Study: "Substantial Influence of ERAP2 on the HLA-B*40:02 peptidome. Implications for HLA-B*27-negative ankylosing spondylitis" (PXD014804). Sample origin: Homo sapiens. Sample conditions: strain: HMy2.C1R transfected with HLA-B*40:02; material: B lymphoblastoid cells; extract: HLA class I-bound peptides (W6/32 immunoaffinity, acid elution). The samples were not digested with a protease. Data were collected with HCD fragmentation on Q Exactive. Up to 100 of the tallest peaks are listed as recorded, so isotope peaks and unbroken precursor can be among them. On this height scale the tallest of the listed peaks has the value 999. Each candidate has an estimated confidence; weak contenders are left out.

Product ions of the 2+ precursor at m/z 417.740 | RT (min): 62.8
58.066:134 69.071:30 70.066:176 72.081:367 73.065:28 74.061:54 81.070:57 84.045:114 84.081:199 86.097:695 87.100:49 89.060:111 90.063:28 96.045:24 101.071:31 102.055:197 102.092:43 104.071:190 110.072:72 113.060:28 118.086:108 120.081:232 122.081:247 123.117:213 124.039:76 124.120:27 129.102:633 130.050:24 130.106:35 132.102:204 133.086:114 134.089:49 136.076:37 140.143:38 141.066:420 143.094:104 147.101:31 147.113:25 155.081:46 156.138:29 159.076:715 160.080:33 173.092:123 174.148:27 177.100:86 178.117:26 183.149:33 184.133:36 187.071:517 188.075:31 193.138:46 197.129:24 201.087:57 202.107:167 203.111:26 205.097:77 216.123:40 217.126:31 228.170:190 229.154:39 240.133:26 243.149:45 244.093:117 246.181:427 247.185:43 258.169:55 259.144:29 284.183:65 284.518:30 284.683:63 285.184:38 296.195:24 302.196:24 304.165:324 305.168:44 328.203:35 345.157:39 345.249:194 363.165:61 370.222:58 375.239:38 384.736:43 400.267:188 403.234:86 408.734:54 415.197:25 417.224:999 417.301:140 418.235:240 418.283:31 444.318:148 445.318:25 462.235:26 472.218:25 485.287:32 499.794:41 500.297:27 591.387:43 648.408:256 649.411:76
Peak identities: 118.086 [y1+ +V], 246.181 [y2+ +K], 345.249 [y3+ +V], 444.318 [y4+ +V], 591.387 [y5+ +F], 296.195 [y5++], 648.408 [y6+ +G], 187.071 [b2+ +GE], 244.093 [b3+ +G], 228.170 [y2-H2O+], 229.154 [y2-NH3+], 472.218 [b5-H2O+], 159.076 [a2+], 408.734 [precursor-H2O++], 304.165 [GFV internal], 403.234 [GFVV internal], 72.081 [immonium V], 84.045 [immonium E-H2O], 84.081 [immonium K-NH3], 102.055 [immonium E], 120.081 [immonium F], 160.080 [a2+ M+1], 188.075 [b2+ M+1], 247.185 [y2+ M+1], 305.168 [GFV internal M+1], 445.318 [y4+ M+1], 649.411 [y6+ M+1]
Candidate: GEGFVVKV (confidence 99%)
Modifications: none
Theoretical neutral mass: 833.4647 Da
Species: Homo sapiens